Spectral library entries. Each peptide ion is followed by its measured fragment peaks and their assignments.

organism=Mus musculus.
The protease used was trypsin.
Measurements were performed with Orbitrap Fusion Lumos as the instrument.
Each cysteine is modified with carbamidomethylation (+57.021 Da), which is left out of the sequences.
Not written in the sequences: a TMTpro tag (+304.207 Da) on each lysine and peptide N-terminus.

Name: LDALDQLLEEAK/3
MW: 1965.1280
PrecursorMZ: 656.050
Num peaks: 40
120.08 69
136.08 125
230.17 81
244.09 61
305.21 75 tag ion
314.19 74
321.21 40
322.21 47
322.74 49
342.18 147
390.30 58 a_1
418.30 217 b_1
419.79 44
427.27 67
451.32 375 y_1
455.26 107
522.36 149 y_2
526.30 59
531.38 403
533.32 82 b_2
580.36 93
603.38 40
604.36 257 b_3
616.47 44
637.38 340
643.46 94
644.47 999
651.40 98 y_3
717.45 225 b_4
731.44 92
741.52 220
780.44 99 y_4
800.45 130
832.47 213 b_5
844.52 54
871.48 66
893.53 42 y_5
960.53 250 b_6
985.64 123
1073.61 74 b_7
Confidence in the match: confident, 99%

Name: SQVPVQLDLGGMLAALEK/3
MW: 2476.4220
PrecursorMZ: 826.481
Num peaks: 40
120.08 107
197.13 56 internal-VP
230.17 79
263.14 49
298.14 53
305.21 59 tag ion
325.19 189 internal-QVP
357.18 70 internal-QLD
358.72 67
412.73 46
451.32 360 y_1
520.30 168 b_2
522.36 103
553.30 245 internal-PVQLD
578.31 130
580.36 252 y_2
591.38 84 a_3
618.37 57
619.37 999 b_3
645.42 61
693.45 175 y_3
725.38 232
758.51 67
764.48 168 y_4
769.45 68
815.49 250 b_5
824.45 308
835.52 137 y_5
891.52 85
923.51 114
943.55 257 b_6
948.60 51 y_6
1034.62 54
1051.55 51
1056.63 198 b_7
1121.58 92
1171.66 219 b_8
1284.74 65 b_9
1341.77 91 b_10
1398.79 135 b_11
Confidence in the match: confident, 99%

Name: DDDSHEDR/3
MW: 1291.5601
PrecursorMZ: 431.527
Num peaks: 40
110.07 934 imm(H)
112.09 82 imm(R-NH3)
119.05 105
120.08 281
136.08 999
147.08 67
158.09 138 y_1-NH3
166.06 59
167.06 60
175.12 515 y_1
195.09 61
207.64 64
216.15 56
230.17 72
235.12 203
248.11 81
249.10 156
262.15 180
266.12 144
267.11 56
278.63 117 y_4++
283.14 141
284.13 133
290.15 114 y_2
305.21 140 tag ion
320.66 59
323.22 197
361.03 233
369.18 61
377.16 57
385.17 101
394.18 74
395.17 62
419.19 138 y_3
420.24 72 b_1
535.27 77 b_2
549.25 58
584.28 72
650.30 77 b_3
814.37 60
Confidence in the match: confident, 99%

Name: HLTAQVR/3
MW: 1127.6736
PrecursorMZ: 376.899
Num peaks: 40
110.07 999 imm(H)
112.09 135 imm(R-NH3)
115.09 129
116.07 157
120.08 206
124.11 92
136.08 102
158.09 379 y_1-NH3
175.12 956 y_1
200.10 117 internal-AQ
207.64 735
221.64 109 b_1++
228.15 88
230.17 230
248.19 106
257.16 112 y_2-NH3
274.19 94 y_2
301.15 98 internal-TAQ
303.20 96
305.21 875 tag ion
322.24 139
323.22 164
388.29 115
406.26 152
414.28 395 a_1
442.27 472 b_1
451.32 326
473.28 205 y_4
574.33 323 y_5
597.32 195
687.41 99 y_6
796.49 93
798.49 109
800.50 138
807.50 114
809.50 120
811.51 145
813.51 236
815.52 250
817.52 357
Confidence in the match: confident, 98%

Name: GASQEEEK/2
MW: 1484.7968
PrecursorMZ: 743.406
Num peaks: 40
173.15 44
230.17 480
232.18 76
305.21 259 tag ion
362.24 247 b_1
388.29 93
405.28 124 a_2
433.27 229 b_2
451.32 358 y_1
492.31 49 a_3
520.30 160 b_3
537.33 60
580.36 205 y_2
620.37 87 a_4
630.35 43 b_4-H2O
648.36 230 b_4
691.39 44 y_3-H2O
709.40 184 y_3
749.41 95 a_5
777.40 283 b_5
820.44 41 y_4-H2O
838.45 147 y_4
878.45 79 a_6
906.45 283 b_6
949.48 41 y_5-NH3
966.50 58 y_5
1007.49 62 a_7
1026.47 99
1035.49 218 b_7
1052.52 114
1099.51 63
1101.52 61
1124.57 51 y_7
1181.59 108
1256.64 136
1294.64 48
1307.65 48
1311.66 330
1328.67 999
1330.68 772
Confidence in the match: confident, 99%

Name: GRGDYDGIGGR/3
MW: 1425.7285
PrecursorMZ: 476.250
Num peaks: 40
110.07 114
112.09 106 imm(R-NH3)
115.09 116
116.07 115
136.08 216 imm(Y)
158.09 342 y_1-NH3
175.12 903 y_1
215.11 87 y_2-NH3
230.17 155
272.13 153 y_3-NH3
273.12 105
289.16 143 y_3
305.21 185 tag ion
345.70 89 b_4++
401.18 98
418.20 999
418.30 114
451.32 243
459.27 693 y_5
484.74 105 b_6++
513.25 86 b_7++
533.26 82 y_10++
533.32 322
574.29 124 y_6
673.36 107 b_4-NH3
737.36 253 y_7
776.37 109
778.38 80
779.38 133
791.39 106
792.39 155
794.40 232
795.40 348
796.41 558
813.35 119
868.37 95
909.40 166 y_9
1253.59 187
1266.60 132
1270.61 357
Confidence in the match: confident, 99%